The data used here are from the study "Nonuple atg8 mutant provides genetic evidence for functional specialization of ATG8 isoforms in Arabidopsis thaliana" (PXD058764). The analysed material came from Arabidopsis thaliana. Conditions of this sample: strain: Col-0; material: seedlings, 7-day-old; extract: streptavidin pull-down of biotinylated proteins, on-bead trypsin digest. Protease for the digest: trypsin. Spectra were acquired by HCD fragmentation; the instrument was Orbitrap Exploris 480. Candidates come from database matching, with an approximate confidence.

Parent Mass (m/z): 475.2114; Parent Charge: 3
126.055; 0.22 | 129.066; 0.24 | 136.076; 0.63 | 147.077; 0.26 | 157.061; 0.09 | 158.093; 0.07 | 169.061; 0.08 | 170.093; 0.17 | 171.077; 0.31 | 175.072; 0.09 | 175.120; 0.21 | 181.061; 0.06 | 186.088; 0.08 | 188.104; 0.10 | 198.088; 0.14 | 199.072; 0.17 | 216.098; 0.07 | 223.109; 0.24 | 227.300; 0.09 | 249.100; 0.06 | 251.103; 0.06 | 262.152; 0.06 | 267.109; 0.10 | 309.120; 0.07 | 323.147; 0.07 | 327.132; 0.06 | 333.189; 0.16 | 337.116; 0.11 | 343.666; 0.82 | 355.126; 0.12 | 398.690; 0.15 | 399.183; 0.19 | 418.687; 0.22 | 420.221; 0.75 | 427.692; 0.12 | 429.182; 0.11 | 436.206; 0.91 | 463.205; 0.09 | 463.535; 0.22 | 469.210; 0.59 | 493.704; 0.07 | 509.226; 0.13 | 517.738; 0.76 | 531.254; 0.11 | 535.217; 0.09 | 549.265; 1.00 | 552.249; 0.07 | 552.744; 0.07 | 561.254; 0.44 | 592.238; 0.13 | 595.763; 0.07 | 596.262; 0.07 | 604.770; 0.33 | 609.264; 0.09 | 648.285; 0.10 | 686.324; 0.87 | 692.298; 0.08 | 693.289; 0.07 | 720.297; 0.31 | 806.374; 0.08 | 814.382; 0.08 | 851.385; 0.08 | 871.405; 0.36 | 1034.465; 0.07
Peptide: QSSSYGQHESASR (confident, 99%)
Formula: C56H86N20O24 | Monoisotopic mass: 1422.6124 Da | Error: -0.0 ppm | Matched intensity: 82% | Backbone bonds with an ion: 12 of 12 | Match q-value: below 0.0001 | Neutral mass: 1422.612 Da
Explained peaks: 136.08 = Y immonium, 147.08 = internal-SS-CO, 157.06 = internal-SS-H2O, 158.09 = y1-NH3, 175.07 = internal-SS, 175.12 = y1, 186.09 = internal-GQ, 188.10 = a2, 198.09 = b2-H2O, 199.07 = b2-NH3, 216.10 = b2, 223.11 = internal-SY-CO, 249.10 = internal-HE-H2O, 251.10 = internal-SY, 262.15 = y2, 267.11 = internal-HE, 323.15 = internal-GQH, 333.19 = y3, 343.67 = y6++, 398.69 = y7-H2O++, 399.18 = y7-NH3++, 420.22 = y4, 427.69 = y8-NH3++, 429.18 = b8-H2O++, 436.21 = y8++, 469.21 = prec-H2O+++, 493.70 = b9-H2O++, 509.23 = y9-NH3++, 517.74 = y9++, 531.25 = y5-H2O, 535.22 = b5-H2O, 549.27 = y5, 552.25 = y10-H2O++, 552.74 = y10-NH3++, 561.25 = y10++, 592.24 = b6-H2O, 595.76 = y11-H2O++, 596.26 = y11-NH3++, 604.77 = y11++, 648.29 = y12++, 686.32 = y6, 720.30 = b7-H2O, 814.38 = y7, 871.41 = y8, 1034.47 = y9